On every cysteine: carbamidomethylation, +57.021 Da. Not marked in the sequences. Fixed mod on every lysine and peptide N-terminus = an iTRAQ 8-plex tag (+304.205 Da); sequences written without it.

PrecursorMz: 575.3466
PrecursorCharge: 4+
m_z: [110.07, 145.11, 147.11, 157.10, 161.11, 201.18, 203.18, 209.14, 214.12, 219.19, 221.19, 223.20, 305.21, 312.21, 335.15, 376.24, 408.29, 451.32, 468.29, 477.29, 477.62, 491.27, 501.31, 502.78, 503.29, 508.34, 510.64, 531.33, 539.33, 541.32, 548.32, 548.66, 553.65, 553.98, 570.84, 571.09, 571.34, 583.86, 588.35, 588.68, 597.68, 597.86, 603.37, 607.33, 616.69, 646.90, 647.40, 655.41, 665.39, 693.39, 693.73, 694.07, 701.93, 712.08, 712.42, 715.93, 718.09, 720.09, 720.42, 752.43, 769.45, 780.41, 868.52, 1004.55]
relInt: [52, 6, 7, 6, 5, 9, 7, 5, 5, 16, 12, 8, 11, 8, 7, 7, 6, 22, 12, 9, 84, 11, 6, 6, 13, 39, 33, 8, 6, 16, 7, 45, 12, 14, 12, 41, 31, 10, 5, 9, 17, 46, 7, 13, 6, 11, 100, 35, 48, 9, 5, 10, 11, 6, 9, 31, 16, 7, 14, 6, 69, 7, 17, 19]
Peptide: ADKTGIVHVNFGK - 99%
Mods: only the fixed ones; Share of listed intensity explained: 65%; Bond coverage: 10 of 12; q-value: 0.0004; From protein: Large ribosomal subunit protein uL1c (rpl1, A0T0C1); Precursor neutral mass: 2297.357 Da; Residues whose order the peaks leave open: K3-G5
Peak annotations: imm(H) (110.07); internal-VN (214.12); b1+ (376.24); y1+ (451.32); b8+++ (477.62); b2+ (491.27); y6++ (503.29); y2+ (508.34); b9+++ (510.64); b5++ (541.32); b10+++ (548.66); precursor-H2O++++ (570.84); precursor-NH3++++ (571.09); precursor-NH3++++ 13C (571.34); b11+++ (597.68); b6++ (597.86); y11+++ (603.37); b12+++ (616.69); b7++ (647.40); y3+ (655.41); b8++ (715.93); y4-NH3+ (752.43); y4+ (769.45); y5+ (868.52)

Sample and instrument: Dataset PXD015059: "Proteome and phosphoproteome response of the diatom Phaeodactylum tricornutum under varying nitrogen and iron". Source organism: Phaeodactylum tricornutum. The sample: material: cells. The peptides come from proteins digested with trypsin. Tandem mass spectra were obtained on LTQ Orbitrap Velos.